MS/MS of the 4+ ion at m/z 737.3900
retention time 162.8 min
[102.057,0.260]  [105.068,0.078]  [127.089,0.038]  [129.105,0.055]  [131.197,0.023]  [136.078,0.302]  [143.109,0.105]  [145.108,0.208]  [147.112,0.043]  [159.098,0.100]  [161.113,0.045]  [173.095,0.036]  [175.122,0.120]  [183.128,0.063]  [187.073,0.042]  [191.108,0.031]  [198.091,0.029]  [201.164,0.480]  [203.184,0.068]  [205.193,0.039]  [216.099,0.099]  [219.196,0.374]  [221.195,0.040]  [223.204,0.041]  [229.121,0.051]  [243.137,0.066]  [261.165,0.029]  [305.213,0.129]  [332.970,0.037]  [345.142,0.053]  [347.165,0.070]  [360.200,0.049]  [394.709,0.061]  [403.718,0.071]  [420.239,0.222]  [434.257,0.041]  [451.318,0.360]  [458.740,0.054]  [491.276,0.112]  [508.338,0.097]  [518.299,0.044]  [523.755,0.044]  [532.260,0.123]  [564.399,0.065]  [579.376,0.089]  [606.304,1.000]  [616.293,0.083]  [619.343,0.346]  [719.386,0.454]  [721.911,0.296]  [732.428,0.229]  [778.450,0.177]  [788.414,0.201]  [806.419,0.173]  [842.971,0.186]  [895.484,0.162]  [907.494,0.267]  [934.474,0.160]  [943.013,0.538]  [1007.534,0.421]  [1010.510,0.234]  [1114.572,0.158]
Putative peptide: [+304.2054]-DADISQEAQEIK[+304.2054]DYITTLER
Match confidence: 0.99
Molecular formula: C113[13C]14H208N32[15N]2O45
Intensity explained: 50%
Backbone bonds with an ion: 15 of 19
From protein: Major facilitator superfamily (MFS) profile domain-containing protein (LLUT_LOCUS27946, A0AAV1XYN2)
Position in protein: 225-244
Neutral mass: 2945.531 Da
Residues whose order the peaks leave open: E7-Q9, T17-E19
Annotated peaks: {"b3+": 606.304, "b4+": 719.386, "y5+": 619.343, "imm. Y": 136.078, "y9++": 721.911, "y8+": 1010.510, "y6+": 732.428, "b1+": 420.239, "b5-H2O+": 788.414, "y11++": 842.971, "y10++": 778.450, "b5+": 806.419, "y7+": 895.484, "b6+": 934.474, "y16++": 1114.572, "tag ion": 305.213, "y1+": 175.122, "b2+": 491.276, "SQ internal": 216.099, "SQE internal": 345.142, "y4+": 518.299}

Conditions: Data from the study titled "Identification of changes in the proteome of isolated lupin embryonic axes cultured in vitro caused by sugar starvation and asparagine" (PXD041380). Species listed for the study: Lupinus albus and Lupinus mutabilis. Conditions of this sample: material: embryonic axes; time: 96 h in vitro culture; medium: Heller medium. The protease used was trypsin. For these measurements the instrument was Q Exactive.